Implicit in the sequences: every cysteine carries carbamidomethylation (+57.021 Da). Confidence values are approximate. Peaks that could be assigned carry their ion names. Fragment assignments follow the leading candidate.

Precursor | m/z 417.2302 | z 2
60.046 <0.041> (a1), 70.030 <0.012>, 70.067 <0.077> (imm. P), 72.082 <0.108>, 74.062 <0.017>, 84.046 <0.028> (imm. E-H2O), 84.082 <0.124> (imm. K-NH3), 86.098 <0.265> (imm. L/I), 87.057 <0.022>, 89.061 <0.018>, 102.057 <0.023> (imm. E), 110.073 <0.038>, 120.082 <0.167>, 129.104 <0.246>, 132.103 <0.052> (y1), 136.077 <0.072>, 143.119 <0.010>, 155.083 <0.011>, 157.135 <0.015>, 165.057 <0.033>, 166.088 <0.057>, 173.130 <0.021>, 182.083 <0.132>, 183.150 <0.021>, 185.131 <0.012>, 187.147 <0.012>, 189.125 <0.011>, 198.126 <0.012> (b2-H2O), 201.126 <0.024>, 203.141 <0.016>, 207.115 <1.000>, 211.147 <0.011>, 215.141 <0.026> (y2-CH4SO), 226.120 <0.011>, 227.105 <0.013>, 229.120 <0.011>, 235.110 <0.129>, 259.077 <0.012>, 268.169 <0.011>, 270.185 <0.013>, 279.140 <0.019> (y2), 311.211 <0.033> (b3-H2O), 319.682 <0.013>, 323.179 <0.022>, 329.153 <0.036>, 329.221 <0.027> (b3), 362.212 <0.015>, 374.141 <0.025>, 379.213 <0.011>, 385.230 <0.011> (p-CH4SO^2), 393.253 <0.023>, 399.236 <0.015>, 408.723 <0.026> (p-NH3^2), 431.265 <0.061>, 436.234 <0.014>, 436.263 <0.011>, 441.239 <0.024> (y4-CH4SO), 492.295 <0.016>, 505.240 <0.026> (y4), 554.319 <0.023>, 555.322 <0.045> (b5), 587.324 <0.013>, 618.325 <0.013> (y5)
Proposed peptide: SKLPEM(+15.99)L - leaning, 65% or something else - doubtful, 35%
Precursor neutral mass: 832.446 Da

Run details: The biological source of the sample is Malus domestica. Conditions of this sample: extract: in-gel chymotrypsin digest. Protease for the digest: chymotrypsin. Analysis was carried out on Q Exactive.